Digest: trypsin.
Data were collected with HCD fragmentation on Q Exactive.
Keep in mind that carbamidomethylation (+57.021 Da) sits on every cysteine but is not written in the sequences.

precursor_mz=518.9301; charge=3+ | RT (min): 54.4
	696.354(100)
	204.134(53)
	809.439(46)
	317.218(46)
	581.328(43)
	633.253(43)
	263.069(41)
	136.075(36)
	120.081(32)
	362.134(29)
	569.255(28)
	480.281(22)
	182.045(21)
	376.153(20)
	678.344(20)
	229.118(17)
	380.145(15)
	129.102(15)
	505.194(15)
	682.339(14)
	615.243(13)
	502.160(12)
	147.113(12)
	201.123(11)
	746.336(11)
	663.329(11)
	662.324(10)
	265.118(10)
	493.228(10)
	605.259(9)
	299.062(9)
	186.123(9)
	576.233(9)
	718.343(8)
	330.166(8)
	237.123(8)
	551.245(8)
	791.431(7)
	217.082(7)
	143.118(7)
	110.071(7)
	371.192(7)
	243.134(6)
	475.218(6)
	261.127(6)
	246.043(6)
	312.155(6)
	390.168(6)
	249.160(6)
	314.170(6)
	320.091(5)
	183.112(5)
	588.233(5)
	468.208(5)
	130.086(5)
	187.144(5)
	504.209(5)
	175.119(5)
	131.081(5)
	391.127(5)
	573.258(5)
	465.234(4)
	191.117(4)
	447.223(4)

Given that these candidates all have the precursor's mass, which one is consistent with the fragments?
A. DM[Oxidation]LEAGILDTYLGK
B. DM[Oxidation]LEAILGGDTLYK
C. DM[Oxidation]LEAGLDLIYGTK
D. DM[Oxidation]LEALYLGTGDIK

Final answer: A, DM[Oxidation]LEAGILDTYLGK. Matched b and y ions by option: 13 for A, 6 for B, 9 for C and 5 for D.

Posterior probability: 0.99
What each peak is: 147.11: y1 | 204.13: y2 | 317.22: y3 | 480.28: y4 | 581.33: y5 | 696.35: y6 | 809.44: y7 | 263.07: b2 | 376.15: b3 | 505.19: b4 | 576.23: b5 | 633.25: b6 | 746.34: b7 | 129.10: y1-H2O | 130.09: y1-NH3 | 186.12: y2-H2O | 678.34: y6-H2O | 791.43: y7-H2O | 312.16: b3-CH4SO | 569.26: b6-CH4SO | 615.24: b6-H2O | 682.34: b7-CH4SO | 605.26: a6 | 718.34: a7 | 201.12: int LD-CO | 217.08: int DT | 229.12: int LD | 237.12: int TY-CO | 243.13: int LE | 261.13: int M[Oxidation]L | 265.12: int TY | 314.17: int LEA | 330.17: int LDT | 362.13: int DTY-H2O | 371.19: int LEAG | 380.15: int DTY | 390.17: int M[Oxidation]LE | 493.23: int LDTY | 136.08: Y immonium